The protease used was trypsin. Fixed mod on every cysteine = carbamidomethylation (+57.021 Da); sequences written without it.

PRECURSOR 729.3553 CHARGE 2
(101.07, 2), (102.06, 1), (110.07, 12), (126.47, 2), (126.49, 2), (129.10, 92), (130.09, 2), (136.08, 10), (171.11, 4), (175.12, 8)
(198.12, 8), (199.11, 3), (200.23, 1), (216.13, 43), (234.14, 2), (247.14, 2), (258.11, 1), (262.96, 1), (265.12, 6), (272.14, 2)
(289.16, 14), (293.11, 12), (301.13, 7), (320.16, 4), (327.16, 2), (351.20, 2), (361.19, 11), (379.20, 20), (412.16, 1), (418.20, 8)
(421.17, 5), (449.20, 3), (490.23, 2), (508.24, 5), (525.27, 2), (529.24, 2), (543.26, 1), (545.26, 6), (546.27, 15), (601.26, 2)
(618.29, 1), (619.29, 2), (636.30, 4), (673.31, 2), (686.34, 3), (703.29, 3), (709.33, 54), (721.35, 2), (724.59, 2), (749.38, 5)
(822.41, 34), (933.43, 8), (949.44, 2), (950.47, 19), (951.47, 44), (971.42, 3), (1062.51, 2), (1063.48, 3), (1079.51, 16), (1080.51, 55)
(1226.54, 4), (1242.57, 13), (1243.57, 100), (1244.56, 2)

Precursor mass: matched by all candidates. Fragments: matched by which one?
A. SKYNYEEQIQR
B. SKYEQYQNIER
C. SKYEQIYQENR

Candidate C.

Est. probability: 99%
Matched peaks:
| m/z | ion |
|---|---|
| 101.07 | imm(Q) |
| 102.06 | imm(E) |
| 136.08 | imm(Y) |
| 175.12 | y1 |
| 198.12 | b2-H2O |
| 199.11 | b2-NH3 |
| 216.13 | b2 |
| 258.11 | int EQ |
| 265.12 | int YE-CO |
| 272.14 | y2-NH3 |
| 289.16 | y2 |
| 293.11 | int YE |
| 351.20 | a3 |
| 361.19 | b3-H2O |
| 379.20 | b3 |
| 418.20 | y3 |
| 421.17 | int YEQ |
| 490.23 | b4-H2O |
| 508.24 | b4 |
| 529.24 | y4-NH3 |
| 546.27 | y4 |
| 618.29 | b5-H2O |
| 636.30 | b5 |
| 709.33 | y5 |
| 749.38 | b6 |
| 822.41 | y6 |
| 933.43 | y7-NH3 |
| 950.47 | y7 |
| 1079.51 | y8 |
| 1242.57 | y9 |